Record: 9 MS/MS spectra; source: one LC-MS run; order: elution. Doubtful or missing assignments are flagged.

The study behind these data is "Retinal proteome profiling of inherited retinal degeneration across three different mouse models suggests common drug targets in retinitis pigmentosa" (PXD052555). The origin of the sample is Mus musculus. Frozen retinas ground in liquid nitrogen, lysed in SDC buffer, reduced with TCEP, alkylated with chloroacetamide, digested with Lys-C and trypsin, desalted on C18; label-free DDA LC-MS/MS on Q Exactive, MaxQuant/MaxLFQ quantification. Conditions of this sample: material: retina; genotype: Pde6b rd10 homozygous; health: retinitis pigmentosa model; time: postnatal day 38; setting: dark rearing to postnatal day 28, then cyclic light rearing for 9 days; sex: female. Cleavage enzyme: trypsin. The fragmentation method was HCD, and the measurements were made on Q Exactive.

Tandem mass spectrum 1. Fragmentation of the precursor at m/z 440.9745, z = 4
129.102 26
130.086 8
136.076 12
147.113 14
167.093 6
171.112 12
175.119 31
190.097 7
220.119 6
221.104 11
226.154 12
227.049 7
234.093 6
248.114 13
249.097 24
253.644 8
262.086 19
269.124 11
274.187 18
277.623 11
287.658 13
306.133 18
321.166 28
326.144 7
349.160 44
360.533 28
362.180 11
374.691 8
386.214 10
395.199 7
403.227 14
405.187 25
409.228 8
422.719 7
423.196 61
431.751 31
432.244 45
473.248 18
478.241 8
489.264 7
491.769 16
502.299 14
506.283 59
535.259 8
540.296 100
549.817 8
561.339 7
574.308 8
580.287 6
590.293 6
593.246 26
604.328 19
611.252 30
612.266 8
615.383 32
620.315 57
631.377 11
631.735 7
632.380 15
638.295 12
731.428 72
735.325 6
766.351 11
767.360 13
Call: PGGGPGMGAPGGHPKPPHR (prob. 99%)
Mass error: +0.0 ppm; Share of listed intensity explained: 46%; Bond coverage: 10 of 18; Neutral mass: 1759.869 Da
Fragment ions:
ion	m/z
y1+	175.119
int(PK)	226.154
y4++	253.644
b4+	269.124
int(PGGH)	349.160
y10+++	360.533
b6-H2O+	405.187
y3+	409.228
b6+	423.196
y9++	491.769
y4+	506.283
y10++	540.296
int(PGGHPK)	574.308
b8-H2O+	593.246
y12++	604.328
b8+	611.252
y6+	731.428

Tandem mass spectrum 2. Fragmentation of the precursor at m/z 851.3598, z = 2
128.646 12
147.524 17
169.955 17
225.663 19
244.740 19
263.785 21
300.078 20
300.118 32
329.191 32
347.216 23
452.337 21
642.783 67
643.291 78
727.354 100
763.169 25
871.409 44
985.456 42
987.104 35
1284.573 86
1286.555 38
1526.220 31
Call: GESGSP[Oxidation]GENGSP[Oxidation]GPMGPR (prob. 35%)
Neutral mass: 1700.705 Da
Fragment ions:
ion	m/z
int(P[Oxidation]GE)	300.118
y3+	329.191
y13++	642.783
y7+	727.354
y9+	871.409
y10+	985.456
y13+	1284.573

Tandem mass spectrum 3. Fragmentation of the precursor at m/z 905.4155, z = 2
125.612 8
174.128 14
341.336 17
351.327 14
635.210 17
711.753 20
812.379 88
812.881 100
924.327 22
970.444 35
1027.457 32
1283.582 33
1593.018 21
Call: GEPGSVGAQGPP[Oxidation]GPSGEEGK (prob. 35%)
Neutral mass: 1808.816 Da
Fragment ions:
ion	m/z
y18++	812.379
y18++ isotope	812.881
y10+	970.444
y11+	1027.457
y14+	1283.582

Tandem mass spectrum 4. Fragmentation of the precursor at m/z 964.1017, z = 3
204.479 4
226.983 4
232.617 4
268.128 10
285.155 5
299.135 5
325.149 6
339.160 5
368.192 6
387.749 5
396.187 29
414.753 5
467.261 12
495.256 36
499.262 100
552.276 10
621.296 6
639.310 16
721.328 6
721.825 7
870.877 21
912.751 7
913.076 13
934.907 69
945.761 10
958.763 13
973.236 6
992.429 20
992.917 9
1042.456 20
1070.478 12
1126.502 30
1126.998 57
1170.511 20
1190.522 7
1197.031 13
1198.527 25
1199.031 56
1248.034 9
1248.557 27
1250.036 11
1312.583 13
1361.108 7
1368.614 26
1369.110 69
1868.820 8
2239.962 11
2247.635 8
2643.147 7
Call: GPP[Oxidation]GAVGSP[Oxidation]GVNGAP[Oxidation]GEAGRDGNP[Oxidation]GSDGPP[Oxidation]GR (prob. 35%)
Neutral mass: 2889.283 Da
Fragment ions:
ion	m/z
b3+	268.128
int(GAVG)	285.155
y6-NH3++	299.135
b4+	325.149
a5+	368.192
b5+	396.187
a6+	467.261
b6+	495.256
y5+	499.262
b7+	552.276
b8-H2O+	621.296
b8+	639.310
y15++	721.328
y15++ isotope	721.825
y18++	870.877
y20++	934.907
y11+	1042.456
y24++	1126.502
y24++ isotope	1126.998
y26++	1198.527
y26++ isotope	1199.031
y30++	1368.614
y30++ isotope	1369.110
y20+	1868.820

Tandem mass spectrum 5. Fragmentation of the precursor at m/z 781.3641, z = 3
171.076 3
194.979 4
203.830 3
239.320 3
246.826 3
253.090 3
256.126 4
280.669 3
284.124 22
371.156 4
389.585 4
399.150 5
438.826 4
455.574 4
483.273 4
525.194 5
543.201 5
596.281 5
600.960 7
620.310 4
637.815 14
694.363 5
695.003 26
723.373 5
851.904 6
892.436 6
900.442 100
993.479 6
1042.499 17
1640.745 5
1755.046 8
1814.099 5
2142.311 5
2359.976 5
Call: DGSPGEP[Oxidation]GANGLP[Oxidation]GAAGERGPSGFR (prob. 25%)
Neutral mass: 2341.070 Da
Fragment ions:
ion	m/z
int(P[Oxidation]G)	171.076
int(PGE)	284.124
int(SPGE)	371.156
b6-H2O+	525.194
b6+	543.201
y6+	620.310
y13++	637.815
y14++	694.363
y22+++	695.003
y19++	900.442
y21++	993.479

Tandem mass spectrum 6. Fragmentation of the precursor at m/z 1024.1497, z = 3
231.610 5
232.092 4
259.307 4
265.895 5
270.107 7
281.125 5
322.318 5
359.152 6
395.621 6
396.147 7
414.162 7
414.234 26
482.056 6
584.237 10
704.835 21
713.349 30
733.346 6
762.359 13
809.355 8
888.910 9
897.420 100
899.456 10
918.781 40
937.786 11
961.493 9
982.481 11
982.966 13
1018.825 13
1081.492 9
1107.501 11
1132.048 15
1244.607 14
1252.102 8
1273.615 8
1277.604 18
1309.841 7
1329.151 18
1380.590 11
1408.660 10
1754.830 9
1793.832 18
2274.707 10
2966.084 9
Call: GDSGPP[Oxidation]GPQGLQGIP[Oxidation]GTGGPP[Oxidation]GENGKP[Oxidation]GEP[Oxidation]GPK (prob. 30%)
Neutral mass: 3069.427 Da
Fragment ions:
ion	m/z
a3+	232.092
b5-H2O+	396.147
b5+	414.162
y4+	414.234
b7+	584.237
y14++	704.835
y7+	713.349
y15++	733.346
b9+	809.355
y19-NH3++	888.910
y19++	897.420
y30+++	937.786
y21++	982.481
b12+	1107.501
b14+	1277.604
y28++	1329.151
y14+	1408.660
y19+	1793.832

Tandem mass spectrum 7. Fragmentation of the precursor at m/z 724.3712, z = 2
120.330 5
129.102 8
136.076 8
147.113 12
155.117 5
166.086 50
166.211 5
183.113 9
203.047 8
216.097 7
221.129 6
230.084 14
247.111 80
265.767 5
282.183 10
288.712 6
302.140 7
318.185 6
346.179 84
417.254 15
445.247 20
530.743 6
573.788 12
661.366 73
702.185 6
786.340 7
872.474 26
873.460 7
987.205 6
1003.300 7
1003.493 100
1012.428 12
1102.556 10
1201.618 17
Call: VM[Oxidation]VVPTLSEEEAK (prob. 85%)
Mass error: +0.2 ppm; Share of listed intensity explained: 56%; Bond coverage: 4 of 12; Neutral mass: 1446.728 Da
Fragment ions:
ion	m/z
y1-H2O+	129.102
y1+	147.113
b2-CH4SO+	183.113
b2+	247.111
b3-CH4SO+	282.183
a3+	318.185
b3+	346.179
a4+	417.254
b4+	445.247
y9+	1003.493
y10+	1102.556
y11+	1201.618

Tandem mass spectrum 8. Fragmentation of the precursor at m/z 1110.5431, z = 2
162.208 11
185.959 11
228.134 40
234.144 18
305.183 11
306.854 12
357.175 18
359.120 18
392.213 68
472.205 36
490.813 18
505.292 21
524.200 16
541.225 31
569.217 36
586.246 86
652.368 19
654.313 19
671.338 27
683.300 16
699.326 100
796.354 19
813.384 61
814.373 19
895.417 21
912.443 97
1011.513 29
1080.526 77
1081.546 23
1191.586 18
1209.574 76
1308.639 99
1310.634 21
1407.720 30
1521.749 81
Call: [Carbamidomethyl]-LGEDNINVVEGNEQFISASK (prob. 50%)
Neutral mass: 2219.072 Da
Fragment ions:
ion	m/z
b2+	228.134
y2+	234.144
y3+	305.183
b3+	357.175
int(EDN)	359.120
y4+	392.213
b4+	472.205
y5+	505.292
b5-NH3+	569.217
b5+	586.246
y6+	652.368
a6+	671.338
b6+	699.326
b7-NH3+	796.354
b7+	813.384
b8-NH3+	895.417
b8+	912.443
b9+	1011.513
y10+	1080.526
y11-H2O+	1191.586
y11+	1209.574
y12+	1308.639
y13+	1407.720
y14+	1521.749

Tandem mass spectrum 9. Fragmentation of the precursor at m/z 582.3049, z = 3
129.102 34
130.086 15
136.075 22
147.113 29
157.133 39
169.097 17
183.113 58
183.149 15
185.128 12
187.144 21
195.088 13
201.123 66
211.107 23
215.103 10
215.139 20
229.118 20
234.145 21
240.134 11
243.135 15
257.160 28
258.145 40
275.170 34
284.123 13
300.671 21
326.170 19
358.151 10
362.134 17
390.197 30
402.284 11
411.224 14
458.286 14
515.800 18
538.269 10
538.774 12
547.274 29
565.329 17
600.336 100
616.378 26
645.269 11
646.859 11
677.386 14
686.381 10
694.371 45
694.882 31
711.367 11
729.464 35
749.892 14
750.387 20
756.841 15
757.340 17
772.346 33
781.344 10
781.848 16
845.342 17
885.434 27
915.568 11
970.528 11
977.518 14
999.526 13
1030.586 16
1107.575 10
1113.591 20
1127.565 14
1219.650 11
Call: EVEPALELLEPIDQK, carrying a sodium ion in place of a proton (+21.982 Da) at an undetermined site (prob. 90%)
Neutral mass: 1743.893 Da
Fragment ions:
ion	m/z
y1-H2O+	129.102
y1-NH3+	130.086
y1+	147.113
a2+	201.123
b2-H2O+	211.107
b2+	229.118
y2-H2O+	257.160
y2-NH3+	258.145
y2+	275.170
y5++	300.671
int(VEP)	326.170
y3+	390.197
int(EPAL)	411.224
y5+	600.336
y12++	694.371
y13-H2O++	749.892
y13-NH3++	750.387
y8+	977.518
b10-H2O+	1127.565
y10+	1219.650